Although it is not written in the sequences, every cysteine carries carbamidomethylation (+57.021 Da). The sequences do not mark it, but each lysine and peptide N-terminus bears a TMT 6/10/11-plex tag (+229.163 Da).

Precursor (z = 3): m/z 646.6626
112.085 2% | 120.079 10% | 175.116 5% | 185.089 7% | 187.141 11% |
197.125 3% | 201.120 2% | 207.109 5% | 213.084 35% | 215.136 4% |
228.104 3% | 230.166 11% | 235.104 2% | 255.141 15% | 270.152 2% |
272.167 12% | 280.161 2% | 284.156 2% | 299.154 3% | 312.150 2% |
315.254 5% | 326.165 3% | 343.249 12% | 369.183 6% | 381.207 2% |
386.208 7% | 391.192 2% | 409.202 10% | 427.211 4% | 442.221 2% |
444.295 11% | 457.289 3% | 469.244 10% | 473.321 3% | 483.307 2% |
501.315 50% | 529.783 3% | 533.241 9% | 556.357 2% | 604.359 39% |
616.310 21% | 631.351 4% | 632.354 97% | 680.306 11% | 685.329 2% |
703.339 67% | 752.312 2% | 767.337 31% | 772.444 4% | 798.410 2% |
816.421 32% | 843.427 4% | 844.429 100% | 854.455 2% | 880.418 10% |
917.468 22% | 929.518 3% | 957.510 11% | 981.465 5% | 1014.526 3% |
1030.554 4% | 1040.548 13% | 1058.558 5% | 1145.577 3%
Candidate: LTGMPDLTLSFM[Oxidation]NPR
Chance of being right: 0.99
Other possibilities: n/a
PTMs: oxidation on M12
Formula: C82[13C]4H141N20[15N]O25S2
Calculated monoisotopic mass: 1936.9953 Da
Intensity explained: 92%
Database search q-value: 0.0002
From protein: AP-3 complex subunit mu-2 (Ap3m2, Q8R2R9)
Protein's organism: Mus musculus
Precursor neutral mass: 1936.966 Da
Order not fixed by the main ion series: P5-D6
Assigned peaks:
112.085 2% = Imm-R-NH3 | 120.079 10% = Imm-F | 175.116 5% = y1 | 185.089 7% = int(PD-CO) | 187.141 11% = int(LT-CO) |
197.125 3% = int(LT-H2O) | 201.120 2% = int(LS) | 207.109 5% = int(SF-CO) | 213.084 35% = int(PD) | 215.136 4% = int(LT) |
228.104 3% = ? | 230.166 11% = tag ion | 235.104 2% = int(SF) | 255.141 15% = y2-NH3 | 270.152 2% = ? |
272.167 12% = y2 | 280.161 2% = ? | 284.156 2% = ? | 299.154 3% = ? | 312.150 2% = ? |
315.254 5% = a1 | 326.165 3% = int(PDL) | 343.249 12% = b1 | 369.183 6% = y3-NH3 | 381.207 2% = ? |
386.208 7% = y3 | 391.192 2% = ? | 409.202 10% = ? | 427.211 4% = int(PDLT) | 442.221 2% = ? |
444.295 11% = b2 | 457.289 3% = ? | 469.244 10% = y4-CH4SO | 473.321 3% = a3 | 483.307 2% = b3-H2O |
501.315 50% = b3 | 529.783 3% = ? | 533.241 9% = y4 | 556.357 2% = ? | 604.359 39% = a4 |
616.310 21% = y5-CH4SO | 631.351 4% = ? | 632.354 97% = b4 | 680.306 11% = y5 | 685.329 2% = ? |
703.339 67% = y6-CH4SO | 752.312 2% = ? | 767.337 31% = y6 | 772.444 4% = ? | 798.410 2% = ? |
816.421 32% = y7-CH4SO | 843.427 4% = ? | 844.429 100% = b6 | 854.455 2% = ? | 880.418 10% = y7 |
917.468 22% = y8-CH4SO | 929.518 3% = a7 | 957.510 11% = b7 | 981.465 5% = y8 | 1014.526 3% = ? |
1030.554 4% = y9-CH4SO | 1040.548 13% = b8-H2O | 1058.558 5% = b8 | 1145.577 3% = y10-CH4SO

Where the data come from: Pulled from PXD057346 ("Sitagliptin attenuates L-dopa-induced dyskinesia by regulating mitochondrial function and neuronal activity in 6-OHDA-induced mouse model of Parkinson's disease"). The analysed material came from Mus musculus. Conditions of this sample: run type: fraction series; material: striatum; mixed conditions: vehicle + L-dopa and sitagliptin + L-dopa; fraction: fraction 03. Peptides were generated by digestion with trypsin. Precursors were fragmented using HCD; instrument: Orbitrap Exploris 240.